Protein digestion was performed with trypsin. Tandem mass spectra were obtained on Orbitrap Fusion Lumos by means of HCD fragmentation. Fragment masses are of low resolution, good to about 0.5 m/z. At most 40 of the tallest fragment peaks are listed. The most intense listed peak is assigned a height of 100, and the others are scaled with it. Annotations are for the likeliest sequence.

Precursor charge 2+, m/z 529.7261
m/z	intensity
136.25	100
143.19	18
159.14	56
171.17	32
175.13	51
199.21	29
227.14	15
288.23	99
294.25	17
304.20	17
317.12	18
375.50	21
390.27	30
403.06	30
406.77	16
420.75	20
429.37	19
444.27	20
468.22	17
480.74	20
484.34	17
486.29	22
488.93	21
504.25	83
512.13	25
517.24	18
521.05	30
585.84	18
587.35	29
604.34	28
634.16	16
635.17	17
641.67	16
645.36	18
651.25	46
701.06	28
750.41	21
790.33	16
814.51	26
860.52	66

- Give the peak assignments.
  136.25: imm. Y
175.13: y1
227.14: b2-H2O
288.23: y2
486.29: y4-H2O
504.25: y4
521.05: precursor-H2O(2+)
651.25: y5
814.51: y6

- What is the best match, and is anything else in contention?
  EDYM(+15.99)TDLR 0.99

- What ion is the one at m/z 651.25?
  m/z 651.25 is identified as y5, representing the last 5 residues (MTDLR), charge 1+.

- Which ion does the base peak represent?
  Peak at m/z 136.25, assigned imm. Y: the immonium ion of tyrosine.